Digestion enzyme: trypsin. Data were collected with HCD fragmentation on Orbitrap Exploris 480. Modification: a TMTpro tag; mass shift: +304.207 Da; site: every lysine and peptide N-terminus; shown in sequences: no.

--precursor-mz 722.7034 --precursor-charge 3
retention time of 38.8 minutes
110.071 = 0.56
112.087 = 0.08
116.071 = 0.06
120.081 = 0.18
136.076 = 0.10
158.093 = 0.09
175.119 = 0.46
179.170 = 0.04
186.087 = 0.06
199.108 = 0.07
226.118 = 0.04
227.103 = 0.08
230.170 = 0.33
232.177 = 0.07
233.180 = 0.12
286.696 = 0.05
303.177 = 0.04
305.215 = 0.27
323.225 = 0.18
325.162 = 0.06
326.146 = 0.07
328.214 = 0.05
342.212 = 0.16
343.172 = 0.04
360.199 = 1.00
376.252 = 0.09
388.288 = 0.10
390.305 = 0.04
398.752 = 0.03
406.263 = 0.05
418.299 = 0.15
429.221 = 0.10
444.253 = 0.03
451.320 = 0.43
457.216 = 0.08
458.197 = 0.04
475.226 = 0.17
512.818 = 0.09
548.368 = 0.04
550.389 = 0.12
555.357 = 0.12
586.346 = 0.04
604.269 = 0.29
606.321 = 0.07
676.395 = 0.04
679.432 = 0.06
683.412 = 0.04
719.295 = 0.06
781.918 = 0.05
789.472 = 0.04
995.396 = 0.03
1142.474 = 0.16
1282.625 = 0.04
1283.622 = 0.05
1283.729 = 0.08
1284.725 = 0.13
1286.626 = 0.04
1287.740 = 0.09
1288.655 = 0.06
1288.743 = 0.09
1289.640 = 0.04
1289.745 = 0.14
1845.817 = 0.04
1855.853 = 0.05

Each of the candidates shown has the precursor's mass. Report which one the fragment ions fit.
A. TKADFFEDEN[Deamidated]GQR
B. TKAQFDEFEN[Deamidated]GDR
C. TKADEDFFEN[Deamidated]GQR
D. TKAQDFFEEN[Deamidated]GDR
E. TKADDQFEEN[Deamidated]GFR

Option A, TKADFFEDEN[Deamidated]GQR. Compare the matched b and y ions: 11 for A, 2 for B, 9 for C, 2 for D and 4 for E.

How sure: 99%
Ion assignments: imm(R-NH3) (112.09); imm(F) (120.08); y1-NH3+ (158.09); y1+ (175.12); y2+ (303.18); intact tag (305.22); y3-NH3+ (343.17); y3+ (360.20); b1+ (406.26); y4-H2O+ (457.22); y4-NH3+ (458.20); y4+ (475.23); b4++ (512.82); b5++ (586.35); y5+ (604.27); y6+ (719.30); b8++ (781.92); y9+ (1142.47)